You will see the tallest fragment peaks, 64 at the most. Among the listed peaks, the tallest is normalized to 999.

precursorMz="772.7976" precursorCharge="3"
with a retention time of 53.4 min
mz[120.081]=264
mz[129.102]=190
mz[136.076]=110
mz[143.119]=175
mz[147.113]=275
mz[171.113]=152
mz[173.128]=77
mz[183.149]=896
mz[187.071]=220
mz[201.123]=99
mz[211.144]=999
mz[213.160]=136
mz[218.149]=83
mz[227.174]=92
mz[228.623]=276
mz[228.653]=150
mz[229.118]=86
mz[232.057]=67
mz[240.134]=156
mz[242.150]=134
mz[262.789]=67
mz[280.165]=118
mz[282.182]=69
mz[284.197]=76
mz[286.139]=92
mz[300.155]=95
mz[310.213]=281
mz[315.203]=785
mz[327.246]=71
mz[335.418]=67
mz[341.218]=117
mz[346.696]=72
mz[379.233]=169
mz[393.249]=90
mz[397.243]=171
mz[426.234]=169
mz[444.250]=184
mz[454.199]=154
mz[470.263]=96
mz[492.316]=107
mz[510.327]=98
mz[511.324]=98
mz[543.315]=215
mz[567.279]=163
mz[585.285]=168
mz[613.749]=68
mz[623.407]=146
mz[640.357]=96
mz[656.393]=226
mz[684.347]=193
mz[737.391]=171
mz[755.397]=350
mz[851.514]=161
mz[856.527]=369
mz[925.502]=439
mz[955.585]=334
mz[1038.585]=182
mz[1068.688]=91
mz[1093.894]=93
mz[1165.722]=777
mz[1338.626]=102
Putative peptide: EGVEGIVAIGLIPLVSILVEPAK
How sure: 99%
Calculated mass: 2315.3716 Da; Precursor mass error: -0.3 ppm; Bonds covered: 16 of 22; Precursor neutral mass: 2315.371 Da; Order not shown by the fragments: E1-G2, E4-I6, I9-G10, P13-L14, S16-I17
Ion assignments: 129.102 y1-H2O, 143.119 int GI-CO, 147.113 y1, 171.113 int GI, 183.149 int IP-CO, 187.071 b2, 201.123 y2-NH3, 211.144 int IP, 213.160 int IV, 218.149 y2, 227.174 int LI, 229.118 int VE, 242.150 int AIG, 284.197 int IVA, 286.139 b3, 300.155 int EGI, 310.213 int PLV, 315.203 y3, 341.218 int GIVA, 397.243 int PLVS, 426.234 y4-H2O, 444.250 y4, 454.199 b5-H2O, 510.327 int PLVSI, 543.315 y5, 567.279 b6-H2O, 585.285 b6, 656.393 y6, 684.347 b7, 737.391 b8-H2O, 755.397 b8, 856.527 y8, 925.502 b10, 955.585 y9, 1038.585 b11, 1165.722 y11

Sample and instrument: Enzyme: trypsin. Measured on Q Exactive HF (HCD).